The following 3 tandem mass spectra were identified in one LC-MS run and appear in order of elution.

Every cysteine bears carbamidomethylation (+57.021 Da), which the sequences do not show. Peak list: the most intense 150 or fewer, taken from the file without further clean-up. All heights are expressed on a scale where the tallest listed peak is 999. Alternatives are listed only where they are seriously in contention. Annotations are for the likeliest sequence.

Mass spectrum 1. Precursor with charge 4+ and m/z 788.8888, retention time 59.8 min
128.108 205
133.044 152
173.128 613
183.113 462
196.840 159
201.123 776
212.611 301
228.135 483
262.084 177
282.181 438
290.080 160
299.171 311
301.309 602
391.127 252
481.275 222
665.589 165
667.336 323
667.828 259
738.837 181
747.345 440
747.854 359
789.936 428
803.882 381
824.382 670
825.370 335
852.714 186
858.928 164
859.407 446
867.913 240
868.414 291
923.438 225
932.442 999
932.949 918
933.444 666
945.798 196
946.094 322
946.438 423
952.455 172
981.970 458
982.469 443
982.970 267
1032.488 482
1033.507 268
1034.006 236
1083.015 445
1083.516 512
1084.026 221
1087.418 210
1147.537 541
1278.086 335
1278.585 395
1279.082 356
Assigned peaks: 824.38 -> y7, 952.46 -> y8, 667.34 -> y11++, 747.35 -> y12++, 803.88 -> y13++, 867.91 -> y14++, 932.44 -> y15++, 981.97 -> y16++, 1032.49 -> y17++, 1083.02 -> y18++, 1147.54 -> y19++, 1278.09 -> y21++, 201.12 -> b2, 738.84 -> y12-NH3++, 858.93 -> y14-H2O++, 859.41 -> y14-NH3++, 923.44 -> y15-H2O++, 183.11 -> b2-H2O, 282.18 -> b3-H2O, 481.28 -> b5-H2O, 173.13 -> a2, 228.14 -> internal-VQ, 262.08 -> internal-TC, 290.08 -> internal-CE, 299.17 -> internal-VQA, 391.13 -> internal-TCE, 133.04 -> imm(C(cam)), 868.41 -> y14++ iso1, 932.95 -> y15++ iso1, 933.44 -> y15++ iso2, 982.47 -> y16++ iso1, 982.97 -> y16++ iso2, 1083.52 -> y18++ iso1, 1084.03 -> y18++ iso2, 1278.59 -> y21++ iso1, 1279.08 -> y21++ iso2
Possible identities:
  VTVQAVTCETTVEQLCPFHKPASHCPR: 90%
Explained intensity: 76%
Bonds covered: 13 of 26
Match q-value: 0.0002
Order not shown by the fragments: V1-T2, V3-V6, T7-C8, P17-H19, P21-R27

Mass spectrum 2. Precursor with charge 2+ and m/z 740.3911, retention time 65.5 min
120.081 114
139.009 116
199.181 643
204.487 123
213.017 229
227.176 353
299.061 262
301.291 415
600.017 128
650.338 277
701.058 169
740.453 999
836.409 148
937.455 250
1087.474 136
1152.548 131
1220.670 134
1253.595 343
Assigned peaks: 650.34 -> y6, 836.41 -> y7, 937.46 -> y8, 1152.55 -> y10, 1253.60 -> y11, 227.18 -> b2, 199.18 -> a2
Possible identities:
  ILTTNTWSSELSK: 90%
Explained intensity: 43%
Bonds covered: 5 of 12
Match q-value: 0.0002
Order not shown by the fragments: T4-N5, S8-K13

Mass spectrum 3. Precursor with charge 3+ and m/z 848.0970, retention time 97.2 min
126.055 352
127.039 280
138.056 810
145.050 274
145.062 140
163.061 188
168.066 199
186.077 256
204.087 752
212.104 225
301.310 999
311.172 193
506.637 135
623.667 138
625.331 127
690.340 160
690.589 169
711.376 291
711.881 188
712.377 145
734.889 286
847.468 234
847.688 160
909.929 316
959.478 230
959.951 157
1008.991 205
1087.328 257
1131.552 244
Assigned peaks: 690.34 -> y6, 1131.55 -> y10, 909.93 -> y16++, 959.48 -> y17++, 1008.99 -> y18++, 145.06 -> b2, 625.33 -> b7
Possible identities:
  SGAPNVVVVMVDGWPTDKVEEASR: 90%
Explained intensity: 18%
Bonds covered: 6 of 23
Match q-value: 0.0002
Order not shown by the fragments: S1-G2, A3-V6, V9-W14, P15-K18, V19-R24

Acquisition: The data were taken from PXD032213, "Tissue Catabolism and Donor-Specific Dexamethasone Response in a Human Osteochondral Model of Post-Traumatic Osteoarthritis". The material is from Homo sapiens. Experimental condition: material: articular cartilage; clinical group: normal (Collins grade 0-1); treatment: no treatment; time: 21 days culture; medium: low-glucose phenol red-free DMEM. The protease used was trypsin. How were the spectra acquired? On Q Exactive HF-X, using HCD.